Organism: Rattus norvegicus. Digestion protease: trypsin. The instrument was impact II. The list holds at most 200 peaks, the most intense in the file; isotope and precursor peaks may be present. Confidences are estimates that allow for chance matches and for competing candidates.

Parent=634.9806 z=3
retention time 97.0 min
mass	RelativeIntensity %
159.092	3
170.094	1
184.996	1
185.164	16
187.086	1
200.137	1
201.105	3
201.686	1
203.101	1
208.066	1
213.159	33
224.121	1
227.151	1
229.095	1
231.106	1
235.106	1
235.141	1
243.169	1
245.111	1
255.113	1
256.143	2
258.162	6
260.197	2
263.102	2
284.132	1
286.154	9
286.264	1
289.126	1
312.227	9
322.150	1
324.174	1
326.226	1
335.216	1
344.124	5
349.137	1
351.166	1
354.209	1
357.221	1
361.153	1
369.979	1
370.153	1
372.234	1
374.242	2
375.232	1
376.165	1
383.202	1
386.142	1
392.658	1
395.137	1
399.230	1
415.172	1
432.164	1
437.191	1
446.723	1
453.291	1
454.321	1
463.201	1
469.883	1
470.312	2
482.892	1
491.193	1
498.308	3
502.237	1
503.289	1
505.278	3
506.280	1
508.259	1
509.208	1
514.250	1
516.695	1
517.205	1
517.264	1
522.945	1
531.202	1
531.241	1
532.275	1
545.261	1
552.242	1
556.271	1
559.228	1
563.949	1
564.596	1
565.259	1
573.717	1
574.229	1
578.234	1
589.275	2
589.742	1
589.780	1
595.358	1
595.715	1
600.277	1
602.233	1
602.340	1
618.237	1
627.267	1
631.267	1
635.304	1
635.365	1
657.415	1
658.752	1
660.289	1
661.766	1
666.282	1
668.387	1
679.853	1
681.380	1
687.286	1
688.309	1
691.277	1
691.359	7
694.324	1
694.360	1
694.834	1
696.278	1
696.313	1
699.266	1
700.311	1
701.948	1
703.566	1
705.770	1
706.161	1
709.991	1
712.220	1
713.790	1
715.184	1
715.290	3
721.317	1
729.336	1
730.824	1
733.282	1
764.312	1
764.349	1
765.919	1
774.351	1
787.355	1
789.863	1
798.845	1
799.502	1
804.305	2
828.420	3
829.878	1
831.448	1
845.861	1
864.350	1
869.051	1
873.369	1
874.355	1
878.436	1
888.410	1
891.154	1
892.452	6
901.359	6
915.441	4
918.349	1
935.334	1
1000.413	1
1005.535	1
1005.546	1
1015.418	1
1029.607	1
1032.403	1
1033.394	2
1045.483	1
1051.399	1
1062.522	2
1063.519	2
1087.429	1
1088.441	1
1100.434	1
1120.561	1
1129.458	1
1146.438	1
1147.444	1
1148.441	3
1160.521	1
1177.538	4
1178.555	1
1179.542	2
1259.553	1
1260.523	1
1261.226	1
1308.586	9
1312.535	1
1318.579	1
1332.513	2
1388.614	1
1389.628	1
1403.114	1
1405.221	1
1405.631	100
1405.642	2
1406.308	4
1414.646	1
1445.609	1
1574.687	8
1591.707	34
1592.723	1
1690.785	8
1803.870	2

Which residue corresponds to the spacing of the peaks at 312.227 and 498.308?
Observed difference: 186.081. Matching residue: tryptophan (W). Residue mass: 186.079.

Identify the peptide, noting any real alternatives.
  VLVWPMDFSHWMNIK, 99%

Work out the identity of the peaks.
159.092 immonium W, 185.164 a2, 213.159 b2, 235.106 int(FS), 243.169 y2-NH3, 258.162 int(VW-CO), 260.197 y2, 263.102 int(DF), 286.154 int(VW), 312.227 b3, 374.242 y3, 470.312 a4, 491.193 int(PMDF), 498.308 b4, 505.278 y4, 506.280 y4+i, 514.250 int(VWPM), 531.241 y12^3, 589.275 y9^2, 589.780 y9^2+i, 595.358 b5, 691.359 y5, 694.324 y11-H2O^2, 715.290 int(PMDFSH), 787.355 y12-H2O^2, 828.420 y6, 915.441 y7, 1045.483 y8-NH3, 1062.522 y8, 1063.519 y8+i, 1160.521 y9-NH3, 1177.538 y9, 1308.586 y10, 1388.614 y11-NH3, 1389.628 y11-NH3+i, 1405.642 y11, 1574.687 y12-NH3, 1591.707 y12, 1592.723 y12+i, 1690.785 y13, 1803.870 y14